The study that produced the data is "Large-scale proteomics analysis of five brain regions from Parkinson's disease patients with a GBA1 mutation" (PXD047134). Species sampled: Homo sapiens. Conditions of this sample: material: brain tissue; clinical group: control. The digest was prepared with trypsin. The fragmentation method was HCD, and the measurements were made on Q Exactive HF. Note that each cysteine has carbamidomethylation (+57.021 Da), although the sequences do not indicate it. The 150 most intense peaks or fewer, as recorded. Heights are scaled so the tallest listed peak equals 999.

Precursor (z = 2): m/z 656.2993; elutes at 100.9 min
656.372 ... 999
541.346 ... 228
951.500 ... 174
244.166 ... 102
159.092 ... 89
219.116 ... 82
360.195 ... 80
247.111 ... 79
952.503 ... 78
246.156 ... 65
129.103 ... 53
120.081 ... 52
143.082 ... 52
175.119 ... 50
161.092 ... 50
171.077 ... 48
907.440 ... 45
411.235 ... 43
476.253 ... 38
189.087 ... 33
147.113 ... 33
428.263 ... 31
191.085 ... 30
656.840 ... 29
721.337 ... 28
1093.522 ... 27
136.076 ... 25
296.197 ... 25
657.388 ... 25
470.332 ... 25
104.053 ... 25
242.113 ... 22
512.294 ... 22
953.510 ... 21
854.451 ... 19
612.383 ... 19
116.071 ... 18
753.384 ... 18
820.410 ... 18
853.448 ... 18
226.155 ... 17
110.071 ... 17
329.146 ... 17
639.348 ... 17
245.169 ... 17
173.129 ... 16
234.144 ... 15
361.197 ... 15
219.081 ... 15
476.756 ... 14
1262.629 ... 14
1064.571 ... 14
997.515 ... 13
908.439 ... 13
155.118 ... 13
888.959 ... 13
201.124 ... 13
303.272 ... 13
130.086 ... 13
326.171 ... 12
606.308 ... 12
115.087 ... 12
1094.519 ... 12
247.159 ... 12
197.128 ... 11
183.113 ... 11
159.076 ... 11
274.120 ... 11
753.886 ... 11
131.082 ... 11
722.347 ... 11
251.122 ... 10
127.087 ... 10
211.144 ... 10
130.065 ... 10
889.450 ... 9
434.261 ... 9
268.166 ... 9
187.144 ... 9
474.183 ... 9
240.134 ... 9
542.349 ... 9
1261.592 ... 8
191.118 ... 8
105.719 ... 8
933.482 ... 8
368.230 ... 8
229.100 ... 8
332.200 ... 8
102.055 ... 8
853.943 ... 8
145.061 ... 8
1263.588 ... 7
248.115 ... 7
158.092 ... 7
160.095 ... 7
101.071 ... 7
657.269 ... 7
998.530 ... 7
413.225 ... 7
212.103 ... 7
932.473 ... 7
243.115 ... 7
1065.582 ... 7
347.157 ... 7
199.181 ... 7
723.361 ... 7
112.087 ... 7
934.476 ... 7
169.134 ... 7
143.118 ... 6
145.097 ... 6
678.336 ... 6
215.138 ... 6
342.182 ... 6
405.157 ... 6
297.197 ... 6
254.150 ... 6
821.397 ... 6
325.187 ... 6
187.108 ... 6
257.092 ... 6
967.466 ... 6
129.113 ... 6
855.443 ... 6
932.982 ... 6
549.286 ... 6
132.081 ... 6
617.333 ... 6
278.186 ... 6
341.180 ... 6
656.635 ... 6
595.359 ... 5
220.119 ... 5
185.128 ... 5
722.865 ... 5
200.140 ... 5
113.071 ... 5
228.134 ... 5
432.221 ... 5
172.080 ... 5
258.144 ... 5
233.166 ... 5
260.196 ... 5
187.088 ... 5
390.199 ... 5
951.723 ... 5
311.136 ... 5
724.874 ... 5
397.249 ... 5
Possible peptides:
1. SMWSVN(deam)GDSISK - very likely, 95%
Monoisotopic mass: 1310.5813 Da; Error: +2.1 ppm; Share of listed intensity explained: 12%; Backbone bonds with an ion: 9 of 11; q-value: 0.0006; Taxon: Homo sapiens; Neutral mass: 1310.584 Da
Fragment assignments: [(104.05, "imm M"), (129.10, "y1-H2O"), (130.09, "y1-NH3"), (147.11, "y1"), (159.09, "imm W"), (160.10, "imm W isotope"), (191.09, "a2"), (219.08, "b2"), (234.14, "y2"), (405.16, "b3"), (434.26, "y4"), (474.18, "b4-H2O"), (549.29, "y5"), (606.31, "y6"), (721.34, "y7"), (722.35, "y7 isotope"), (820.41, "y8"), (907.44, "y9"), (908.44, "y9 isotope"), (1093.52, "y10"), (1094.52, "y10 isotope")]